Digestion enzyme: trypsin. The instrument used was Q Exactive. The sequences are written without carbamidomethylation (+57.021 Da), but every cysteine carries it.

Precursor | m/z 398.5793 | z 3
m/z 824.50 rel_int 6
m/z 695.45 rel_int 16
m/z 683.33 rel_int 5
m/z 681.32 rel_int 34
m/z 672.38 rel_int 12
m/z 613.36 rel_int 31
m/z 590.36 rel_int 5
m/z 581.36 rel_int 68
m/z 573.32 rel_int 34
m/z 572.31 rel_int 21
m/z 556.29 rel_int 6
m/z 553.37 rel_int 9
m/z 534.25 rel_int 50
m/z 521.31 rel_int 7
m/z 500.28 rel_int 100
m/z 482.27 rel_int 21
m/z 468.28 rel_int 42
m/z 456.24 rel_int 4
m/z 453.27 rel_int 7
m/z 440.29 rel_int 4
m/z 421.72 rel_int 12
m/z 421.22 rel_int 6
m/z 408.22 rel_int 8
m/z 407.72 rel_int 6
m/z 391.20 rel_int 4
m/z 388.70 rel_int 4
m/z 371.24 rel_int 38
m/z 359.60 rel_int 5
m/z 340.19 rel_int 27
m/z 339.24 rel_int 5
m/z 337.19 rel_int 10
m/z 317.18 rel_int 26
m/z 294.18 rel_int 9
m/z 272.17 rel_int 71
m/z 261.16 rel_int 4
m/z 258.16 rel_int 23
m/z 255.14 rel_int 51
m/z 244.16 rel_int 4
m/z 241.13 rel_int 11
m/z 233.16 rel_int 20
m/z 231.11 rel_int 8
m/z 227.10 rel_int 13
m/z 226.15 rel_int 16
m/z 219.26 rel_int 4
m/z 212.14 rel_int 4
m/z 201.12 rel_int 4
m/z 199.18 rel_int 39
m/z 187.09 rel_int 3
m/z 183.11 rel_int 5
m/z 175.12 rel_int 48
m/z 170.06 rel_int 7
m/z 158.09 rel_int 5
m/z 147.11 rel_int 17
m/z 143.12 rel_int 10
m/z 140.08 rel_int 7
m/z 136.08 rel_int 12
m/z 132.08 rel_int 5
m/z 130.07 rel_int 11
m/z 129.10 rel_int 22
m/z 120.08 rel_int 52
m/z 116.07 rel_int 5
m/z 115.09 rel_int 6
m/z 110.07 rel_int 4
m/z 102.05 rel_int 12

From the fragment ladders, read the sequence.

Precursor at m/z 398.5793 and 3+, hence neutral mass 1192.716 Da.

With water plus a proton (19.018) as the starting point, the y ladder from the C-terminus reads:
y1 175.12: +156.10 = R
y2 272.17: +97.05 = P
y3 371.24: +99.07 = V
y4 500.28: +129.04 = E
y5 613.36: +113.08 = L/I
From the last y ion to the intact peptide (MH+): 580.36 = an unread stretch

Reading from the N-terminal end, the b series starts at a proton (1.007):
b2 226.15: +225.14 = possibly K + P (order not shown)
b4 468.28: +242.13 = possibly E + L/I, or K + N (order not shown)
b5 581.36: +113.08 = L/I

Result: [gap 225.14][gap 242.13]LLEVPR, incomplete where a mass is shown. Each L may be isoleucine.

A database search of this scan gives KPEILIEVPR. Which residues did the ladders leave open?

225.14 = KP (calculated 225.148)
242.13 = EI (calculated 242.127)
The whole peptide comes to 1192.718 Da, against 1192.716 measured.

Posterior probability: 99%
Assignments: 102.05 [imm(E)] | 158.09 [y1-NH3+] | 175.12 [y1+] | 226.15 [b2+] | 227.10 [int(PE)] | 255.14 [y2-NH3+] | 272.17 [y2+] | 337.19 [b3-H2O+] | 340.19 [int(PEI)] | 371.24 [y3+] | 440.29 [a4+] | 453.27 [b8-NH3++] | 468.28 [b4+] | 482.27 [y4-H2O+] | 500.28 [y4+] | 553.37 [a5+] | 581.36 [b5+] | 613.36 [y5+]